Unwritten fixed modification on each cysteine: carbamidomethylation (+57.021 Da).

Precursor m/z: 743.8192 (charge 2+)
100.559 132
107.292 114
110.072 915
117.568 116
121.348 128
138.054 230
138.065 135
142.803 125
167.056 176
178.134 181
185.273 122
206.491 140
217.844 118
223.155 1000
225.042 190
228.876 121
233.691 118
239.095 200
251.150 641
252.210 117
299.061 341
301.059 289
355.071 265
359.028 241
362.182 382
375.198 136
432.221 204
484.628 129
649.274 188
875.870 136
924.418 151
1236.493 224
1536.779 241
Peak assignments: 375.198 (y5), 432.221 (y6 +G), 649.274 (y8 +GC), 1236.493 (y13), 251.150 (b2 +HI), 362.182 (b3-H2O), 223.155 (a2), 110.072 (immonium H)
First choice: HIEQSDQGCGGGGGK (good, 90%)
Modified residues: only the fixed ones
Elemental formula: C57H91N21O24S
Calculated mass: 1485.6267 Da
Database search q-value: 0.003
Protein match: Complement C5 isoform X1 (c5, A0A1S3PRG9)
Measured neutral mass: 1485.624 Da

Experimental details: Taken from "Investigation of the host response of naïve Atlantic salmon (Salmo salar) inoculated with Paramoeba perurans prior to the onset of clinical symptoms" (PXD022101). In terms of species, the sample is from Salmo salar. Conditions of this sample: material: blood serum. Cleavage enzyme: trypsin. MS2 spectra: HCD, acquired on Q Exactive.